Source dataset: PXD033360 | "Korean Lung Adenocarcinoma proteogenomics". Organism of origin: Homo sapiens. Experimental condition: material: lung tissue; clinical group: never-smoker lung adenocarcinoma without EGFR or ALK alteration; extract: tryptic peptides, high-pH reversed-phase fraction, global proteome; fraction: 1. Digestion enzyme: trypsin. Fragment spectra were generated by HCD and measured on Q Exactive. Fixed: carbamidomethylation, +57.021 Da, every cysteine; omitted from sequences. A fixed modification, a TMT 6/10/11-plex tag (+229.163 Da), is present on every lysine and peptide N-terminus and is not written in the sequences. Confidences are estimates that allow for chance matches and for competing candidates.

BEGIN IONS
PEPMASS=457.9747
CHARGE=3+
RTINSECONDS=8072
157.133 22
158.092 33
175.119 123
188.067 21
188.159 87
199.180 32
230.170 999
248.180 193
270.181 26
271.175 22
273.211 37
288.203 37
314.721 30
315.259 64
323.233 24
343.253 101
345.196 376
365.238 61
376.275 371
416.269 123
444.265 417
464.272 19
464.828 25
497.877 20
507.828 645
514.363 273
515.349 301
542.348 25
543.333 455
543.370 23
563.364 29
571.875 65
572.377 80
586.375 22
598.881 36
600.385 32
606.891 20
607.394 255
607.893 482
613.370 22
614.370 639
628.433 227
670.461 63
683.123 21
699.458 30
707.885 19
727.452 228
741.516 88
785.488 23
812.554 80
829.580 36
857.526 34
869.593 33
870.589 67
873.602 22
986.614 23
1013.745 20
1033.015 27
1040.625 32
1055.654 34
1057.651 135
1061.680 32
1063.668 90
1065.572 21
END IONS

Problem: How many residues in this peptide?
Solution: The peptide has 8 residues.

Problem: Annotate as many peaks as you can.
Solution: y1 +K at 376.275 | y3 2+ +IR at 323.233 | y5 +AL at 829.580 | y6 2+ +V at 464.828 | y7 2+ +V at 514.363 | b1 +D at 345.196 | b2 +V at 444.265 | b3 +V at 543.333 | b4 +A at 614.370 | b5 +L at 727.452 | y3-NH3 at 628.433 | y3-NH3 2+ at 314.721 | y4-NH3 at 741.516 | y5-NH3 at 812.554 | a2 at 416.269 | a4 at 586.375 | a5 at 699.458 | internal VVA at 270.181 | whole tag at 230.170

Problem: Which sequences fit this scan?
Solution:
1. DVVALIRK, probability 99%

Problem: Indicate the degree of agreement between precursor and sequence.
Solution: The calculated m/z is 457.9744, so the error is +0.5 ppm.

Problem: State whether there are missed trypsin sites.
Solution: 1 in total, after R7.

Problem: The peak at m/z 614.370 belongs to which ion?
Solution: m/z 614.370 is labelled b4, which refers to the first 4 residues (DVVA), charge 1+.

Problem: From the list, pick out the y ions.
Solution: y1, y3, y5, y6 and y7.